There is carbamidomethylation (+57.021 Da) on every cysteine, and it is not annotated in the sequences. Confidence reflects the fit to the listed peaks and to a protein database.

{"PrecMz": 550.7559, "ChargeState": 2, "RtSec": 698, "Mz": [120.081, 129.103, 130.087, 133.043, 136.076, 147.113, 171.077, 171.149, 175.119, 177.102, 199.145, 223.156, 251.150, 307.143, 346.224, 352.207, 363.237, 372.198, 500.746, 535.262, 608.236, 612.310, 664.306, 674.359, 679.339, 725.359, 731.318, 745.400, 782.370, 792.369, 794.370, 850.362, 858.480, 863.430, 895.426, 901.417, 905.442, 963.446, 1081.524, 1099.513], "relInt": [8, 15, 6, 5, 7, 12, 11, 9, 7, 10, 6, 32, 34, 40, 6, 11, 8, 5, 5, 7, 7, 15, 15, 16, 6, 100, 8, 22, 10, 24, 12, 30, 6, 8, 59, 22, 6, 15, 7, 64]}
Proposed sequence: HLLEGEDCK, probability 0.99
Mods: only the fixed ones
Molecular formula: C45H73N13O17S
Explained intensity: 32%
Source protein: Keratin, type I cuticular Ha6 (KRT36, O76013)
Protein positions: 395-403
Precursor neutral mass: 1099.497 Da
Stretches of unproven order: L3-E4, G5-E6
Identified fragments:
ion	m/z
y1	147.113
y2	307.143
y5	608.236
y7	850.362
y8	963.446
b2	251.150
b6	679.339
b7	794.370
y1-H2O	129.103
y1-NH3	130.087
b3-H2O	346.224
a2	223.156
imm(C(cam))	133.043

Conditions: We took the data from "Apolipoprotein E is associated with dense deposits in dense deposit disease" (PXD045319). The biological source of the sample is Homo sapiens. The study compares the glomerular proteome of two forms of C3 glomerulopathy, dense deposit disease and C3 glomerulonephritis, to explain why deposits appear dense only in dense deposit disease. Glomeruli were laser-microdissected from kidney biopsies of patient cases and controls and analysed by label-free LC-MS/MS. Recorded for this sample: material: laser-microdissected glomeruli (FFPE kidney biopsy). For digestion, trypsin was used.